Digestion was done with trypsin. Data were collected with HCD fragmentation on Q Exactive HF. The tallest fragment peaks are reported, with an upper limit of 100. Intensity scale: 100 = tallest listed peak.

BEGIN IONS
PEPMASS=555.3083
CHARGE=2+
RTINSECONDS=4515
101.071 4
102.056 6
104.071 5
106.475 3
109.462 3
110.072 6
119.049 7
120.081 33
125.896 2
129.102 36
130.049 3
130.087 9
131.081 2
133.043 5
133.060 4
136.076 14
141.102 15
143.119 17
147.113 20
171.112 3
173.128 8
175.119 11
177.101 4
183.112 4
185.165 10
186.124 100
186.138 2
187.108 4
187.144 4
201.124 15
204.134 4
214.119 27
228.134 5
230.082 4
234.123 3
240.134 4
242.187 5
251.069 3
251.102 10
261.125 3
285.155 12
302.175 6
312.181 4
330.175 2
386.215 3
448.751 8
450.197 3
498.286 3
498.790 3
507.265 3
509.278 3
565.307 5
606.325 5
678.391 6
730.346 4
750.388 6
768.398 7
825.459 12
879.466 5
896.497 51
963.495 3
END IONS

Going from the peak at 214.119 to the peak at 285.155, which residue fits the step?
Here the gap is 71.036, a match for alanine (A) with its residue mass of 71.037.

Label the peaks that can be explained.
  147.113 y1
  565.307 y4
  678.391 y5
  825.459 y6
  896.497 y7
  448.751 y7^2
  498.286 y8^2
  214.119 b2
  285.155 b3
  963.495 b8
  129.102 y1-H2O
  130.087 y1-NH3
  879.466 y7-NH3
  186.124 a2
  143.119 internal-VA-CO
  171.112 internal-VA
  120.081 F immonium
  498.790 y8^2 M+1

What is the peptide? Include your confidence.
{"(cam)-GVAFIRFDK": 0.85, "another sequence or form": 0.15}

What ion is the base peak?
The peak at m/z 186.124 is a2: the first 2 residues (GV), charge 1+, minus CO.

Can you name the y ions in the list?
y1, y4, y5, y6, y7 and y8.